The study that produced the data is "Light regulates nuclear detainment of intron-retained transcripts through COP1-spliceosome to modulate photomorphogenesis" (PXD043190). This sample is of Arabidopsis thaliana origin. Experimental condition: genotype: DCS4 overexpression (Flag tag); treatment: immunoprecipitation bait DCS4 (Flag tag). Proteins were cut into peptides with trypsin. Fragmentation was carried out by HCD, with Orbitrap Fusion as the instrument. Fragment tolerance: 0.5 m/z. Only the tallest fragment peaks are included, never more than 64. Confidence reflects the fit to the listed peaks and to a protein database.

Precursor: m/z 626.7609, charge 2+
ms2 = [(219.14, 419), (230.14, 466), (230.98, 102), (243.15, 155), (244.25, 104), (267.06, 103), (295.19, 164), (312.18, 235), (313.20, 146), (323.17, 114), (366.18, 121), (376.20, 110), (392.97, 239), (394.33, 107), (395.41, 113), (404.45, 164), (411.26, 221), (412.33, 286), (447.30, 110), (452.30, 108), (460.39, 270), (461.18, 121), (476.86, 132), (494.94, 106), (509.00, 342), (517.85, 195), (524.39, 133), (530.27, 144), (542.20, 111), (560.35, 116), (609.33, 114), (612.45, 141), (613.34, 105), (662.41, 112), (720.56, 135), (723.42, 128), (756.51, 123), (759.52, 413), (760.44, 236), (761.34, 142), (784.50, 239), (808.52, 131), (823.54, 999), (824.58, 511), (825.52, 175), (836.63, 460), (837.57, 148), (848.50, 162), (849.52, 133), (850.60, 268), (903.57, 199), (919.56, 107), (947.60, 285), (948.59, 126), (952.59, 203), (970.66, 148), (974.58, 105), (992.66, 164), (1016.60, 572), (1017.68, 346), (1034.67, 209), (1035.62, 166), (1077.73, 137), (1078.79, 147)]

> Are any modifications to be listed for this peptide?
Yes, modified as follows: oxidation on M2.

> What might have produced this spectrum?
  LM[+15.9949]DVHGDYSAE - high

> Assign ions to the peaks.
219.14 [y2+ +AE]; 992.66 [y9+]; 376.20 [b3+ +LM[+15.9949]D]; 612.45 [b5+ +VH]; 784.50 [b7+ +GD]; 947.60 [b8+ +Y]; 1034.67 [b9+ +S]; 974.58 [y9-H2O+]; 243.15 [b2-H2O+]; 1016.60 [b9-H2O+]; 447.30 [a4+]; 948.59 [b8+ iso1]; 1017.68 [b9-H2O+ iso1]; 1035.62 [b9+ iso1]

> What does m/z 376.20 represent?
What appears at m/z 376.20 is b3+, namely the first 3 residues (LMD), charge 1+.

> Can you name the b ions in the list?
b3, b5, b7, b8 and b9.

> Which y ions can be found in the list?
y2 and y9.

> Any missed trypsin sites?
Zero missed sites.